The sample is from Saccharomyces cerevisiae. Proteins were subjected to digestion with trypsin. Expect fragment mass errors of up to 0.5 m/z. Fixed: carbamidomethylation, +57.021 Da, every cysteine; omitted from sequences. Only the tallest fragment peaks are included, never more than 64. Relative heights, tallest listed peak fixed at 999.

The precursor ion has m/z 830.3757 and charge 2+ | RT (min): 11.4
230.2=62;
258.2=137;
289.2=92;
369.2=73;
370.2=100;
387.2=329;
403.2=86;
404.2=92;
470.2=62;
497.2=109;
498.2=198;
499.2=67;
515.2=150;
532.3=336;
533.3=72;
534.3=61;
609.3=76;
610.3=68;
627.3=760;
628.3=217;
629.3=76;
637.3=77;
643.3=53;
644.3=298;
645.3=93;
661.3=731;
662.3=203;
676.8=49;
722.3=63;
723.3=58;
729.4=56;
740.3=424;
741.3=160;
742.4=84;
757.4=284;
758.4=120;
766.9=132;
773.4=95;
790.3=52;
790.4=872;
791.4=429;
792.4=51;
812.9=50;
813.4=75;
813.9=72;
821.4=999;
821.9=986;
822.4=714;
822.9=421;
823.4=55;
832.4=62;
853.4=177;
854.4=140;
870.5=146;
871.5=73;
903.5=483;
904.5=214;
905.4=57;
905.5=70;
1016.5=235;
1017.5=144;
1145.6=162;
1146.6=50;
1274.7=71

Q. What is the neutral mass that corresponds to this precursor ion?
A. Take the m/z, subtract 1.00728, multiply what remains by 2, and you get 1658.737 Da.

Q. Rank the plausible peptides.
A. QEEQELLEEENNR - 99%

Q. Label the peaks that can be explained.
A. {"230.2": "a2", "258.2": "b2", "289.2": "y2", "369.2": "b3-H2O", "370.2": "b3-NH3", "387.2": "b3", "403.2": "y3", "497.2": "b4-H2O", "498.2": "b4-NH3", "499.2": "b4-NH3 isotope", "515.2": "b4", "532.3": "y4", "533.3": "y4 isotope", "627.3": "b5-NH3", "628.3": "b5-NH3 isotope", "637.3": "y10^2+", "643.3": "y5-H2O", "644.3": "b5", "645.3": "b5 isotope", "661.3": "y5", "662.3": "y5 isotope", "729.4": "a6", "740.3": "b6-NH3", "741.3": "b6-NH3 isotope", "757.4": "b6", "758.4": "b6 isotope", "773.4": "y6-NH3", "790.4": "y6", "791.4": "y6 isotope", "821.4": "parent-H2O^2+", "853.4": "b7-NH3", "870.5": "b7", "871.5": "b7 isotope", "903.5": "y7", "904.5": "y7 isotope", "1016.5": "y8", "1017.5": "y8 isotope", "1145.6": "y9", "1146.6": "y9 isotope"}

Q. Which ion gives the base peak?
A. It is parent-H2O^2+ at m/z 821.4: the whole peptide after loss of water.